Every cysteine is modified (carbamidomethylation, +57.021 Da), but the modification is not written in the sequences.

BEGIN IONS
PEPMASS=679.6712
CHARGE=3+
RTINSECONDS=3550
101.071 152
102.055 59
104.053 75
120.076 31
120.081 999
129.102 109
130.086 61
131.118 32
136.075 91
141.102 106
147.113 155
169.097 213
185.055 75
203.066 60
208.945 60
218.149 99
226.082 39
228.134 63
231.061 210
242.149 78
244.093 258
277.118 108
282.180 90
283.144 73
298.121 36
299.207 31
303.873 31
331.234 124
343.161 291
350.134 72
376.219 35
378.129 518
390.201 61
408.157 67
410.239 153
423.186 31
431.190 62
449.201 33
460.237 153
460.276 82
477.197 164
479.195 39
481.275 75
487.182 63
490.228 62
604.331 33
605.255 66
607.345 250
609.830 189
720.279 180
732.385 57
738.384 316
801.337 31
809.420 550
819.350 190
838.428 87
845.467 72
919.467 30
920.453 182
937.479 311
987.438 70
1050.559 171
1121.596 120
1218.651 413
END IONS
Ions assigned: 101.071 is immonium Q | 102.055 is immonium E | 104.053 is immonium M | 120.081 is immonium F | 129.102 is y1-18 | 130.086 is y1-17 | 141.102 is PA-28 internal | 147.113 is y1 | 169.097 is PA internal | 203.066 is a2 | 218.149 is y2 | 228.134 is VQ internal | 231.061 is b2 | 242.149 is LQ internal | 244.093 is QD internal | 277.118 is FE internal | 282.180 is PAL internal | 331.234 is y3 | 343.161 is VQD internal | 350.134 is a3 | 378.129 is b3 | 390.201 is FEL internal | 408.157 is MFE internal | 410.239 is PALQ internal | 449.201 is a4 | 460.237 is y8-18^2 | 460.276 is y4 | 477.197 is b4 | 479.195 is AMFE internal | 481.275 is PALQA internal | 490.228 is DFVQ internal | 605.255 is b5 | 607.345 is y5 | 609.830 is y11^2 | 720.279 is b6 | 738.384 is y6 | 801.337 is b7-18 | 809.420 is y7 | 819.350 is b7 | 919.467 is y8-18 | 920.453 is y8-17 | 937.479 is y8 | 987.438 is b9 | 1050.559 is y9 | 1121.596 is y10 | 1218.651 is y11
ID: DDFVQDVPALQAMFELAK
ID confidence: 99%
Mods: none; Formula: C92H141N21O29S; Monoisotopic mass: 2035.9925 Da; Error: -0.3 ppm; Matched intensity: 89%; Bond coverage: 16 of 17; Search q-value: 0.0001; Protein: Protein unc-45 homolog B (UNC45B, Q8IWX7); Protein positions: 546-563; Species: Homo sapiens; Measured neutral mass: 2035.992 Da; Order taken from the database: none

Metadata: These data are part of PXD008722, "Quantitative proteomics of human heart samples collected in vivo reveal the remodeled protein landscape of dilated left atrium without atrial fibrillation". Source organism: Homo sapiens. Protease used: trypsin. Mass spectrometer: Q Exactive. Fragmentation method: HCD.